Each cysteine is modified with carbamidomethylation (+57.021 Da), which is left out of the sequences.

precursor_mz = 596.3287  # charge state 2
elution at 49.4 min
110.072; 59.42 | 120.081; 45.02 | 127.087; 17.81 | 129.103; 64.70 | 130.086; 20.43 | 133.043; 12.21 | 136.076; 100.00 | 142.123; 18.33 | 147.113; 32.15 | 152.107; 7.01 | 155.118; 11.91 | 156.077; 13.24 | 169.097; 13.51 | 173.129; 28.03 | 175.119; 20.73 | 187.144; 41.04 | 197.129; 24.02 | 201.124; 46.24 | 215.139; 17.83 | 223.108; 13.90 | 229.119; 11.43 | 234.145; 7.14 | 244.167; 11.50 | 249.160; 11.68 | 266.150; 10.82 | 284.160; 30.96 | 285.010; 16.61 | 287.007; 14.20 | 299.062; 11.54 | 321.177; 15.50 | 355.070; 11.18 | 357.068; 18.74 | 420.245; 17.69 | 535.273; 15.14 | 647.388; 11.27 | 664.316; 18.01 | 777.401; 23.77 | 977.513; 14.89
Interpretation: LTSLLEDVSSK (confidence 0.99)
Modifications: none
Monoisotopic mass: 1190.6394 Da
Precursor mass error: +2.9 ppm
Bond coverage: 8 of 10
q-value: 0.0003
Peptide ends: one end was not made by the enzyme
Fragment matches:
110.072; 59.42 [n/a] | 120.081; 45.02 [n/a] | 127.087; 17.81 [n/a] | 129.103; 64.70 [y1-18] | 130.086; 20.43 [y1-17] | 133.043; 12.21 [n/a] | 136.076; 100.00 [n/a] | 142.123; 18.33 [n/a] | 147.113; 32.15 [y1] | 152.107; 7.01 [n/a] | 155.118; 11.91 [n/a] | 156.077; 13.24 [n/a] | 169.097; 13.51 [n/a] | 173.129; 28.03 [n/a] | 175.119; 20.73 [n/a] | 187.144; 41.04 [a2] | 197.129; 24.02 [b2-18] | 201.124; 46.24 [n/a] | 215.139; 17.83 [b2] | 223.108; 13.90 [n/a] | 229.119; 11.43 [n/a] | 234.145; 7.14 [y2] | 244.167; 11.50 [n/a] | 249.160; 11.68 [n/a] | 266.150; 10.82 [n/a] | 284.160; 30.96 [b3-18] | 285.010; 16.61 [n/a] | 287.007; 14.20 [n/a] | 299.062; 11.54 [n/a] | 321.177; 15.50 [y3] | 355.070; 11.18 [n/a] | 357.068; 18.74 [n/a] | 420.245; 17.69 [y4] | 535.273; 15.14 [y5] | 647.388; 11.27 [n/a] | 664.316; 18.01 [y6] | 777.401; 23.77 [y7] | 977.513; 14.89 [y9]

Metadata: Origin (species): Equus caballus. Enzymatic digestion was performed using trypsin. Acquisition was done on Q Exactive.